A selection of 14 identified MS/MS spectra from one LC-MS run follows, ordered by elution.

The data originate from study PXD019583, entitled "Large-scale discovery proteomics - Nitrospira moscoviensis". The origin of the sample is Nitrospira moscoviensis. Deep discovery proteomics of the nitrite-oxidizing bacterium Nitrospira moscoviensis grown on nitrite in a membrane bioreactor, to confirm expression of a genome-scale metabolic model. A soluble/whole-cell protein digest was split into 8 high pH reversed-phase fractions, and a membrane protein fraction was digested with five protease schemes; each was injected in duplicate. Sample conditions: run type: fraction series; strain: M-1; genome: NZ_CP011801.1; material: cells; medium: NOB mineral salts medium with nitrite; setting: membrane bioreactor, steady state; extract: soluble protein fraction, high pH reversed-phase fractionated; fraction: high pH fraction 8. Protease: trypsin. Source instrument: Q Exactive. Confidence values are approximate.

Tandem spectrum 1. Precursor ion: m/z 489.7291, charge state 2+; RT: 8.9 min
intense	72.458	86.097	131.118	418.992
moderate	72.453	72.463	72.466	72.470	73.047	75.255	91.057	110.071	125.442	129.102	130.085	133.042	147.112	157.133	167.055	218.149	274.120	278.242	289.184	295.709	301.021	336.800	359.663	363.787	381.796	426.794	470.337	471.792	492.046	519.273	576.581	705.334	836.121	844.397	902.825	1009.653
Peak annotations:
86.10 → imm(L/I)
129.10 → y1-H2O
130.09 → y1-NH3
133.04 → imm(C(cam))
147.11 → y1
218.15 → y2
274.12 → b2
289.18 → y3
519.27 → y5
705.33 → y7
Interpretation: LC(cam)GETEAAK [confident, 99%]
Chemical formula: C39H67N11O16S | Monoisotopic mass: 977.4488 Da | Mass error: -5.3 ppm | Organism: Nitrospira moscoviensis | Precursor neutral mass: 977.444 Da | Order taken from the database: L1-C2, G3-E4, T5-E6

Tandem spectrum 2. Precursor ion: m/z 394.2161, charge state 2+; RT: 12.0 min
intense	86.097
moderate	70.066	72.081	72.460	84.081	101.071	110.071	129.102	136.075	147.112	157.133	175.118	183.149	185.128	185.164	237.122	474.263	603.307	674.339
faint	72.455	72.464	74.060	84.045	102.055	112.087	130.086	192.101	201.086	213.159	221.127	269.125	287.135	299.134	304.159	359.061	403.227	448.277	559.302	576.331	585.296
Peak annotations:
72.08 → imm(V)
84.05 → imm(E-H2O)
86.10 → imm(L/I)
102.06 → imm(E)
112.09 → imm(R-NH3)
157.13 → a2
175.12 → y1
185.13 → b2
201.09 → int. AE
287.14 → y2-NH3
304.16 → y2
403.23 → y3
474.26 → y4
585.30 → y5-H2O
603.31 → y5
674.34 → y6
Interpretation: LAEAVER [confident, 99%]
Chemical formula: C33H58N10O12 | Monoisotopic mass: 786.4236 Da | Mass error: -7.5 ppm | Organism: Nitrospira moscoviensis | Precursor neutral mass: 786.418 Da | Order taken from the database: none

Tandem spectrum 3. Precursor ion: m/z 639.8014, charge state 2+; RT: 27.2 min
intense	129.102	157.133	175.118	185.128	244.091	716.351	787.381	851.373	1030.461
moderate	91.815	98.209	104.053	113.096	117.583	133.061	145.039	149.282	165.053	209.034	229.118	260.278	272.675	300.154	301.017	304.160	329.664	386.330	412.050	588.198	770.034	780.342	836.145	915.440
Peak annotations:
104.05 → imm(M)
157.13 → a2
175.12 → y1
185.13 → b2
300.15 → b3
304.16 → y2
716.35 → y6-CH4SO
Interpretation: ALDQATM(ox)VEER [confident, 99%]
Chemical formula: C51H87N15O21S | Monoisotopic mass: 1277.5922 Da | Mass error: -3.1 ppm | Organism: Nitrospira moscoviensis | Precursor neutral mass: 1277.588 Da | Order taken from the database: A1-L2, Q4-E9

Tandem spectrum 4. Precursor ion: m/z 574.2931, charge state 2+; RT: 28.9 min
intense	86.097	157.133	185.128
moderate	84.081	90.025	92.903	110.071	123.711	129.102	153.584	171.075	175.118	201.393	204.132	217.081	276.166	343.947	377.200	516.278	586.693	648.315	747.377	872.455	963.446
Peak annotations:
84.08 → imm(K-NH3)
86.10 → imm(L/I)
129.10 → y1-H2O
157.13 → a2
185.13 → b2
217.08 → int. DT
377.20 → y3
648.32 → y6
747.38 → y7
963.45 → y9
Interpretation: IADTVGDVTEK [probable, 90%]
Chemical formula: C48H82N12O20 | Monoisotopic mass: 1146.5768 Da | Mass error: -4.5 ppm | Organism: Nitrospira moscoviensis | Precursor neutral mass: 1146.572 Da | Order taken from the database: I1-A2, D3-T4, G6-V8, T9-K11

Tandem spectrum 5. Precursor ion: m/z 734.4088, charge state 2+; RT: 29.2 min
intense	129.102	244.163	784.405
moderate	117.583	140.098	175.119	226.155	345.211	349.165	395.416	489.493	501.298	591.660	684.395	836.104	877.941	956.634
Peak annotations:
129.10 → y1-H2O
244.16 → y2
345.21 → y3
501.30 → y5
684.40 → b7
784.41 → y8
Interpretation: KVNAASLPADGVTPK [probable, 90%]
Chemical formula: C64H110N18O21 | Monoisotopic mass: 1466.8093 Da | Mass error: -4.3 ppm | Organism: Nitrospira moscoviensis | Precursor neutral mass: 1466.803 Da | Order taken from the database: K1-L7, P8-D10, G11-V12, P14-K15

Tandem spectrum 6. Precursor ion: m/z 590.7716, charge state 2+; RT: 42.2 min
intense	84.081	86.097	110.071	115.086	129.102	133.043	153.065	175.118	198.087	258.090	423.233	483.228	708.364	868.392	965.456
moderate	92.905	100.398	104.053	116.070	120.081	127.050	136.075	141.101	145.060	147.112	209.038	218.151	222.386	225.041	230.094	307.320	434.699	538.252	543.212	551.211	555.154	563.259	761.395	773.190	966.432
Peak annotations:
86.10 → imm(L/I)
120.08 → imm(F)
127.05 → b2-H2O
133.04 → imm(C(cam))
145.06 → b2
175.12 → y1
198.09 → b3-H2O
230.09 → int. PC(cam)-CO
258.09 → int. PC(cam)
423.23 → y3
434.70 → y7²⁺
483.23 → y8²⁺
538.25 → y4
708.36 → y6
868.39 → y7
965.46 → y8
Interpretation: GSAPC(cam)GLDTFR [confident, 99%]
Chemical formula: C49H77N15O17S | Monoisotopic mass: 1179.5343 Da | Mass error: -4.7 ppm | Organism: Nitrospira moscoviensis | Precursor neutral mass: 1179.529 Da | Order taken from the database: G1-S2, G6-L7, T9-F10

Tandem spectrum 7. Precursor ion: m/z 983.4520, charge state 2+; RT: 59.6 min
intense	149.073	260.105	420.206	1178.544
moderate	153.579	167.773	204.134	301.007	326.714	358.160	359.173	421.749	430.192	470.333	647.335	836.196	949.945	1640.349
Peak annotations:
204.13 → y2
260.11 → b2
359.17 → b3
420.21 → y4
430.19 → int. VDTN
647.34 → y7
1178.54 → y12
Interpretation: MQVDTNVSESDIGGISEGK [probable, 90%]
Chemical formula: C79H132N22O34S | Monoisotopic mass: 1964.8997 Da | Mass error: -5.2 ppm | Organism: Nitrospira moscoviensis | Precursor neutral mass: 1964.889 Da | Order taken from the database: M1-Q2, D4-V7, S8-I12, G13-I15, S16-E17, G18-K19

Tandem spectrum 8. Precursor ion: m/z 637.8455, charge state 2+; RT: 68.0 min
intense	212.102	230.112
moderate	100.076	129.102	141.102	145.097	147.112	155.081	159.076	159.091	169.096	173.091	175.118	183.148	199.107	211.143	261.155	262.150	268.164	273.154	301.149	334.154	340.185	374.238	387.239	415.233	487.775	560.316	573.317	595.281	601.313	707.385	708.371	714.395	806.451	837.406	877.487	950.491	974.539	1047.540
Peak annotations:
129.10 → y1-H2O
141.10 → int. AP-CO
145.10 → a2
147.11 → y1
155.08 → b2-H2O
159.08 → int. TG
159.09 → imm(W)
169.10 → int. AP
173.09 → b2
212.10 → b3-H2O
230.11 → b3
261.16 → y2
268.16 → int. PAV
273.15 → a4
301.15 → b4
334.15 → int. FW
374.24 → y3
415.23 → int. PAVF
487.78 → y8²⁺
560.32 → y4
601.31 → int. PAVFW
707.39 → y5
714.40 → int. PAVFWL
806.45 → y6
877.49 → y7
974.54 → y8
Interpretation: ATGAPAVFWLNK [confident, 99%]
Chemical formula: C61H91N15O15 | Monoisotopic mass: 1273.6819 Da | Mass error: -4.3 ppm | Organism: Nitrospira moscoviensis | Precursor neutral mass: 1273.676 Da | Order taken from the database: A1-T2

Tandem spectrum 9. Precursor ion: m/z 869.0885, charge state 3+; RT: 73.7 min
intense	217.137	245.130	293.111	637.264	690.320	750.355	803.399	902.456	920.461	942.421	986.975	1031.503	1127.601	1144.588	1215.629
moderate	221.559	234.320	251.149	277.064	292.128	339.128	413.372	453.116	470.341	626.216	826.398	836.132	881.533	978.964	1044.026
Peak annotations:
292.13 → b3
690.32 → y6
803.40 → y7
902.46 → y8
986.98 → y18²⁺
1031.50 → y9
1144.59 → y10
1215.63 → y11
Interpretation: AGYEVLEAENGEKAIEVINTGENR [probable, 90%]
Chemical formula: C110H177N31O42 | Monoisotopic mass: 2604.2667 Da | Mass error: -8.8 ppm | Organism: Nitrospira moscoviensis | Precursor neutral mass: 2604.244 Da | Order taken from the database: A1-Y3, E4-L6, E7-K13, N19-R24

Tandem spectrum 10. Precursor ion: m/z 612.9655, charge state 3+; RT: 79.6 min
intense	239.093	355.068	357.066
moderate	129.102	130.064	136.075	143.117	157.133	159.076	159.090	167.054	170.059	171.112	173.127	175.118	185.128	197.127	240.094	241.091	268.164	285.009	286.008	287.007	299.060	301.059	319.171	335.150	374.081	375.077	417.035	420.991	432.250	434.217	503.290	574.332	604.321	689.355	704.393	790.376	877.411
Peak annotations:
159.08 → b2
159.09 → imm(W)
175.12 → y1
335.15 → y2
434.22 → y3
604.32 → y5
790.38 → y7
877.41 → y8
Interpretation: ASSGWVASITSGEGLVC(cam)R [probable, 90%]
Chemical formula: C77H125N23O27S | Monoisotopic mass: 1835.8836 Da | Mass error: -4.9 ppm | Organism: Nitrospira moscoviensis | Precursor neutral mass: 1835.875 Da | Order taken from the database: A1-S2, S3-T10, G12-E13, G14-L15

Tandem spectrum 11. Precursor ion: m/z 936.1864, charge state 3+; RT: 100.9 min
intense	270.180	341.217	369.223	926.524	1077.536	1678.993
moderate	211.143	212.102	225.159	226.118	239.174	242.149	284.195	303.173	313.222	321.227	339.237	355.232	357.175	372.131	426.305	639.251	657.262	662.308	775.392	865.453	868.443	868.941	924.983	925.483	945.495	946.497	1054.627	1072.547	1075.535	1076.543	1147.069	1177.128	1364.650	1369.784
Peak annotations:
270.18 → b3
284.20 → int. IVA
313.22 → a4
339.24 → int. LKP
341.22 → b4
357.18 → int. LQD
372.13 → int. PNC(cam)
926.52 → y9
1054.63 → y10
1177.13 → y22²⁺
1369.78 → y13
1678.99 → y16
Interpretation: GIVAIPNC(cam)TTTPLVMALKPLQDAVGVK [probable, 90%]
Chemical formula: C125H216N32O36S2 | Monoisotopic mass: 2805.5496 Da | Mass error: -4.4 ppm | Organism: Nitrospira moscoviensis | Precursor neutral mass: 2805.537 Da | Order taken from the database: G1-V3, P6-T11, P12-V14, M15-L17, P19-K27

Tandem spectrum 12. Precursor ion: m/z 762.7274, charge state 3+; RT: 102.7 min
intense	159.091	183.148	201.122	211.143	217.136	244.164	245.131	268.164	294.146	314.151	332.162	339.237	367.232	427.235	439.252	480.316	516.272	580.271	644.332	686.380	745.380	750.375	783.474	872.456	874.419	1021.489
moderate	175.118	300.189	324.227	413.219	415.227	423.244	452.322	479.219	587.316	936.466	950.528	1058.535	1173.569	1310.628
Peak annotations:
159.09 → imm(W)
294.15 → y2
415.23 → y4-CH4SO
479.22 → y4
516.27 → y5-CH4SO
580.27 → y5
587.32 → b6
686.38 → b7
750.38 → y7
872.46 → y8-CH4SO
936.47 → y8
1058.54 → y9-CH4SO
Interpretation: GVYPGLVLLHDWWGLTGQM(ox)K [probable, 90%]
Chemical formula: C108H160N26O27S | Monoisotopic mass: 2285.1667 Da | Mass error: -2.8 ppm | Organism: Nitrospira moscoviensis | Precursor neutral mass: 2285.160 Da | Order taken from the database: G1-L6, L8-W12, G14-L15, G17-Q18, M19-K20

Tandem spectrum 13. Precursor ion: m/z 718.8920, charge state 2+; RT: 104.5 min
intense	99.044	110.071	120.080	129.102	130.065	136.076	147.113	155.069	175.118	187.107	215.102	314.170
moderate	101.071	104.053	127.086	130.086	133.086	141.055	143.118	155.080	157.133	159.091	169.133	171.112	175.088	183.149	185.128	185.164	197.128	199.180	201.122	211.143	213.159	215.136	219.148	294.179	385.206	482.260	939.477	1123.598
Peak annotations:
120.08 → imm(F)
129.10 → y1-H2O
130.09 → y1-NH3
147.11 → y1
159.09 → imm(W)
187.11 → a2
215.10 → b2
294.18 → y2
314.17 → b3
385.21 → b4
482.26 → y4
939.48 → y8
1123.60 → y10
Interpretation: DVVALASWLSTFK [confident, 99%]
Chemical formula: C68H105N15O19 | Monoisotopic mass: 1435.7711 Da | Mass error: -1.2 ppm | Organism: Nitrospira moscoviensis | Precursor neutral mass: 1435.769 Da | Order taken from the database: D1-V2, A6-L9, S10-T11

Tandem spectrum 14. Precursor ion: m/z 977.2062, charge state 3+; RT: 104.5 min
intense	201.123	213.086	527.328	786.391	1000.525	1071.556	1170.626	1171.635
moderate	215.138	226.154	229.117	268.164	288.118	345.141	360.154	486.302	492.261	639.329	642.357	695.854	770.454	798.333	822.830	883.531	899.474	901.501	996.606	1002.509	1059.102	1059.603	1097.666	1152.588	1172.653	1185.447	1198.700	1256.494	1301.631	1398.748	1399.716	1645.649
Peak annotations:
201.12 → a2
229.12 → b2
268.16 → int. PGI
360.15 → int. PDF
527.33 → y5
642.36 → y6
770.45 → y7
883.53 → y8
996.61 → y9
1059.10 → y19²⁺
1059.60 → y19²⁺ 13C
1097.67 → y10
1198.70 → y11
Interpretation: EVPDFPKPGILFYDITTLLKDPAALR [probable, 90%]
Chemical formula: C139H217N31O38 | Monoisotopic mass: 2928.6001 Da | Mass error: -1.1 ppm | Organism: Nitrospira moscoviensis | Precursor neutral mass: 2928.597 Da | Order taken from the database: E1-V2, P3-K7, P8-I15, P22-R26
Likely interfering peptide: ATSEAGSGHPSSC(cam)ASAADIVATLFFSVMR, 3+, precursor 976.46. Ions: y4 492.26, y5 639.33, y6 786.39, b9 798.33, y7 899.47, y8 1000.53, y9 1071.56, y10 1170.63, y12 1398.75